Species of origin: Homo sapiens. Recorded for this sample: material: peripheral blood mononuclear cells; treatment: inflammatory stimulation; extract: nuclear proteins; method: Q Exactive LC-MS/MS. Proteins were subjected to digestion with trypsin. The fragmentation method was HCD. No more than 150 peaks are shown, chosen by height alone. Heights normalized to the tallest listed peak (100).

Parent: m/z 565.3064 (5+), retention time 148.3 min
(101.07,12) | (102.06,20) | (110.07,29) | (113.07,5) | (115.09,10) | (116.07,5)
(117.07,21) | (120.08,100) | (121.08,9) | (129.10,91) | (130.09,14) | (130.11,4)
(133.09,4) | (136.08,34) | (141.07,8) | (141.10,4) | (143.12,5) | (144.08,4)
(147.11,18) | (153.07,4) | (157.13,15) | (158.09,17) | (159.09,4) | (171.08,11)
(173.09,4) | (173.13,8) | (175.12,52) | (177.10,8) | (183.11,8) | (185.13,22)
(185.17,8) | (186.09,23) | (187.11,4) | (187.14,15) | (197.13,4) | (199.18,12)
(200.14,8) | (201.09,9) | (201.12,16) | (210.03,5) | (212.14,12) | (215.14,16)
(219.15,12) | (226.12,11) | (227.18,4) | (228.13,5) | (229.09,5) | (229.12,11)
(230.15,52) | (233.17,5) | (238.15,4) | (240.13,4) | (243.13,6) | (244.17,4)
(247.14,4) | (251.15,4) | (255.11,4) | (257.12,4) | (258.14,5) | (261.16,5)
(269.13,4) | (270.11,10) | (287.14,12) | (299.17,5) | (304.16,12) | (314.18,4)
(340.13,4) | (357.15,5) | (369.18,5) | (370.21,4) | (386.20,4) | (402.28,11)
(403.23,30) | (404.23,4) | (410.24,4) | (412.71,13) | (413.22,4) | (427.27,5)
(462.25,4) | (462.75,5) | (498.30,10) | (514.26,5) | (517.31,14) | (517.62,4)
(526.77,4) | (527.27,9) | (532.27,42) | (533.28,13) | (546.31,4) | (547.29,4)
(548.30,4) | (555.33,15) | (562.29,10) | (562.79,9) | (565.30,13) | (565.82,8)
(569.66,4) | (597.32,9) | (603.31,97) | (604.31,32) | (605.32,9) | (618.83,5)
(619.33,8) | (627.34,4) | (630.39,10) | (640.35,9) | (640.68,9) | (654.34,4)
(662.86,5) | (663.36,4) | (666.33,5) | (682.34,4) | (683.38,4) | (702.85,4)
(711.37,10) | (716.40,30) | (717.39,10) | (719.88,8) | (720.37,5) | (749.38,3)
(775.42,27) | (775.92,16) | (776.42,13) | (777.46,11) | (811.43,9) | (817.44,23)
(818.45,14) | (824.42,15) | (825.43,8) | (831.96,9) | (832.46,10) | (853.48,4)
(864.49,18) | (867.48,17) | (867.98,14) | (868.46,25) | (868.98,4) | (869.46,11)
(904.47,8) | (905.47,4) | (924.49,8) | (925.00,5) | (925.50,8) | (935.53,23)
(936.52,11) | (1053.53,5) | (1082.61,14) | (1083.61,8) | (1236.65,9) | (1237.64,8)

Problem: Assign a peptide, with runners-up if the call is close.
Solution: KKGGPSPGDVEAIKNAIANASTLAEVER
Confidence: near certain
Other possibilities: none found

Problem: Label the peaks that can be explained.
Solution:
immonium E 102.06
b2++ 129.10
y1-NH3 158.09
y1 175.12
int(ANA) 257.12
int(PGD) 270.11
y2-NH3 287.14
int(NAI) 299.17
y2 304.16
int(KNA) 314.18
int(PGDV) 369.18
int(NAIA) 370.21
y3-NH3 386.20
y3 403.23
y3 M+1 404.23
b9++ 412.71
b9++ M+1 413.22
int(AIKN) 427.27
b10++ 462.25
y4-H2O 514.26
b11++ 526.77
y4 532.27
y4 M+1 533.28
b6 555.33
b12++ 562.29
b12++ M+1 562.79
y5 603.31
y5 M+1 604.31
b13++ 618.83
b20+++ 640.35
y6 716.40
y6 M+1 717.39
b16++ 775.42
b16++ M+1 775.92
b16++ M+2 776.42
y7 817.44
y7 M+1 818.45
b9 824.42
b9 M+1 825.43
b17++ 831.96
b17++ M+1 832.46
b18++ 867.48
b18++ M+1 867.98
y8 904.47
y8 M+1 905.47
b13 1236.65